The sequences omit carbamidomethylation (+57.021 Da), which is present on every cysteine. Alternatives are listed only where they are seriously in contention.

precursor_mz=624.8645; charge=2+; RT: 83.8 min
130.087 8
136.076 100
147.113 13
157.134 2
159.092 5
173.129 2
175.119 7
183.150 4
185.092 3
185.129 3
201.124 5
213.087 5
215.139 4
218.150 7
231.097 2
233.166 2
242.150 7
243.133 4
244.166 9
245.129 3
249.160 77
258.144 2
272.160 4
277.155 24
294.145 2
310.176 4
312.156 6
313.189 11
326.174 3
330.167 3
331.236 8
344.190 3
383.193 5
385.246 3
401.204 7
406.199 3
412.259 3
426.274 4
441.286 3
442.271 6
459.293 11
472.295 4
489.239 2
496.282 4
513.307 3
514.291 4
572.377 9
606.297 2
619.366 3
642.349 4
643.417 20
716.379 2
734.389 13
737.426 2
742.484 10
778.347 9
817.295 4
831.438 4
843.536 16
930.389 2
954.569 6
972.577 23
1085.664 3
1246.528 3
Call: YLETVAIQIAK [99%]
Modifications: none; Precursor mass error: +1.5 ppm; Cleavages seen: 10 of 10; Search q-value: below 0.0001; Species: Bombyx mori; Measured neutral mass: 1247.714 Da
Identified fragments:
130.087 8 y1-NH3
136.076 100 imm(Y)
147.113 13 y1
157.134 2 internal AI-CO
159.092 5 ?
173.129 2 ?
175.119 7 ?
183.150 4 ?
185.092 3 ?
185.129 3 internal AI
201.124 5 y2-NH3
213.087 5 internal ET-H2O
215.139 4 internal LE-CO
218.150 7 y2
231.097 2 internal ET
233.166 2 ?
242.150 7 internal IQ
243.133 4 internal LE
244.166 9 ?
245.129 3 ?
249.160 77 a2
258.144 2 ?
272.160 4 internal TVA
277.155 24 b2
294.145 2 ?
310.176 4 ?
312.156 6 internal ETV-H2O
313.189 11 internal AIQ
326.174 3 ?
330.167 3 internal ETV
331.236 8 y3
344.190 3 ?
383.193 5 ?
385.246 3 internal TVAI
401.204 7 internal ETVA
406.199 3 b3
412.259 3 internal VAIQ
426.274 4 internal AIQI
441.286 3 y4-H2O
442.271 6 y4-NH3
459.293 11 y4
472.295 4 ?
489.239 2 b4-H2O
496.282 4 ?
513.307 3 ?
514.291 4 ?
572.377 9 y5
606.297 2 ?
619.366 3 ?
642.349 4 ?
643.417 20 y6
716.379 2 ?
734.389 13 ?
737.426 2 ?
742.484 10 y7
778.347 9 ?
817.295 4 ?
831.438 4 ?
843.536 16 y8
930.389 2 ?
954.569 6 y9-H2O
972.577 23 y9
1085.664 3 y10
1246.528 3 ?
Probable co-eluting peptide: KPFVFDPIGDEDREDITSQYK, 4+, precursor 625.56. Ions: 310.176 = y2; 472.295 = b4; 619.366 = b5; 734.389 = b6; 831.438 = b7

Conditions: The sample was sourced from Bombyx mori. Sample conditions: material: whole animal; time: pupa, day 3 post-pupation; stage: pupa. The proteins had been digested by trypsin. Mass spectrometer Orbitrap Exploris 480, fragmentation HCD.